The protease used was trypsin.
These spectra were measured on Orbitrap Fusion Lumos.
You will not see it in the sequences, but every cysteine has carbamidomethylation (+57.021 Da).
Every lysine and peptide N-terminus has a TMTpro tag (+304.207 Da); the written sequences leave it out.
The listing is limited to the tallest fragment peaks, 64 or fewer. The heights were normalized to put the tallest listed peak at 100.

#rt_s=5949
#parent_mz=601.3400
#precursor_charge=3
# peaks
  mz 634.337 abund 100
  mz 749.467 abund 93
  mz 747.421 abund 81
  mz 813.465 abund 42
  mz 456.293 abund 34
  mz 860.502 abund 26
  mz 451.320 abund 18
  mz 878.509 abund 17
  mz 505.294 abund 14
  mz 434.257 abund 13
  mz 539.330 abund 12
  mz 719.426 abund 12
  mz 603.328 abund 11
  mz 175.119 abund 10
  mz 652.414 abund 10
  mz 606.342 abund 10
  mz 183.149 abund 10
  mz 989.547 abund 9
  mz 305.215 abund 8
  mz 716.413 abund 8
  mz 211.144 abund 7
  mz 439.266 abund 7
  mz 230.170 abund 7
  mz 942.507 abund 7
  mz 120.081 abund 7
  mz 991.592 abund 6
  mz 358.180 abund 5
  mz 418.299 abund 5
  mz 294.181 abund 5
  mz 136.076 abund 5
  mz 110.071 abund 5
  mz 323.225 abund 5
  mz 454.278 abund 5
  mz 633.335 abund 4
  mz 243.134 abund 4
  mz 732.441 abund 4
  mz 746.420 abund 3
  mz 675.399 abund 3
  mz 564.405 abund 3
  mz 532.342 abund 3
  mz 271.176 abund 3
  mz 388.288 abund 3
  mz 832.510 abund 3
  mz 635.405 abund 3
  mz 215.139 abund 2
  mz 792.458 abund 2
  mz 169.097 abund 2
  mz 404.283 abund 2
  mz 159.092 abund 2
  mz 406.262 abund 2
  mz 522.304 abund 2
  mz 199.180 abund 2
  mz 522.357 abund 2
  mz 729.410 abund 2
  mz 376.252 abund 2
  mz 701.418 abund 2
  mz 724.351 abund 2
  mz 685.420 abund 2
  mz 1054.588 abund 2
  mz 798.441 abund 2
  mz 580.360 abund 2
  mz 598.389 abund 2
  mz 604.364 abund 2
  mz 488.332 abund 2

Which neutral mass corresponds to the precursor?
It is 1800.998 Da, since (m/z − 1.00728) × 3 gives that value.

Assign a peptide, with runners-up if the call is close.
EAELLEPLM[Oxidation]PAIR, probability 99%

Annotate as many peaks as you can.
169.10 is int. PA | 175.12 is y1 | 183.15 is int. PL-CO | 211.14 is int. PL | 215.14 is int. EL-CO | 243.13 is int. EL | 271.18 is y2-NH3 | 305.22 is cleaved tag | 358.18 is int. PLM[Oxidation] | 406.26 is a1 | 434.26 is b1 | 439.27 is y4-NH3 | 456.29 is y4 | 505.29 is b2 | 539.33 is y5-CH4SO | 603.33 is y5 | 606.34 is a3 | 634.34 is b3 | 652.41 is y6-CH4SO | 716.41 is y6 | 719.43 is a4 | 729.41 is b4-H2O | 747.42 is b4 | 749.47 is y7-CH4SO | 813.47 is y7 | 832.51 is a5 | 860.50 is b5 | 878.51 is y8-CH4SO | 942.51 is y8 | 989.55 is b6 | 991.59 is y9-CH4SO

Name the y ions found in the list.
y1, y4, y5, y6, y7 and y8.

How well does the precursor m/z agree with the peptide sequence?
Theoretical m/z 601.3399; mass error +0.1 ppm.

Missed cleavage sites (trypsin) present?
No missed sites.